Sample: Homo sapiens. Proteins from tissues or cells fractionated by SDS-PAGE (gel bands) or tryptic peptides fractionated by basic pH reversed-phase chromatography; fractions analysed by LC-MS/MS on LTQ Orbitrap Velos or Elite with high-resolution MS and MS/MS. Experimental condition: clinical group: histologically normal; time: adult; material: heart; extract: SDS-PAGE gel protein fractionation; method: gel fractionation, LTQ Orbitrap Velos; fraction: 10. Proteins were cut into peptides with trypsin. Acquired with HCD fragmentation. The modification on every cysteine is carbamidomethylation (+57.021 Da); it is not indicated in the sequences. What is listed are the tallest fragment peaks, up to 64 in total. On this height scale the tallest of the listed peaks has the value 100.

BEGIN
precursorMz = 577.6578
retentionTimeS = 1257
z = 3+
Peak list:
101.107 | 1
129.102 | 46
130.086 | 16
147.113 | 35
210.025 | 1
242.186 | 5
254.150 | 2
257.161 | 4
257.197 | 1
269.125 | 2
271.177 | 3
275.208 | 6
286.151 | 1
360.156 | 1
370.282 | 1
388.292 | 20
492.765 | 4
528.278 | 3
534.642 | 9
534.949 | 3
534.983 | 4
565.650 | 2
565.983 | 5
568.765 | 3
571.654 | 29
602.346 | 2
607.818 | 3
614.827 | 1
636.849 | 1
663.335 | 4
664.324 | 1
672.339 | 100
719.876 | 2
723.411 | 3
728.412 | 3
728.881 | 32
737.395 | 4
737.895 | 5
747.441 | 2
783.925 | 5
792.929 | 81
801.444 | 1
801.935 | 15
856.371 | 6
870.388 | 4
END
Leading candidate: ERLEAQTRPFDLKK (near certain)
PTMs: none | Chemical formula: C76H127N23O23 | Precursor mass error: +2.3 ppm | Explained intensity: 86% | Bonds covered: 8 of 13 | Species: Homo sapiens | Order not fixed by the main ion series: L3-E4, A5-R8, P9-F10
Labelled peaks: imm K (101.107) | y1-H2O+ (129.102) | y1-NH3+ (130.086) | y1+ (147.113) | LK internal (242.186) | y2-H2O+ (257.197) | b2-NH3+ (269.125) | y2+ (275.208) | b2+ (286.151) | PFD internal (360.156) | y3-H2O+ (370.282) | y3+ (388.292) | b8++ (492.765) | b4+ (528.278) | y13+++ (534.642) | precursor-H2O+++ (571.654) | y10++ (602.346) | b10++ (614.827) | b11-H2O++ (663.335) | b11++ (672.339) | b12-H2O++ (719.876) | y12++ (723.411) | b12++ (728.881) | y6+ (747.441) | b13-H2O++ (783.925) | b13++ (792.929)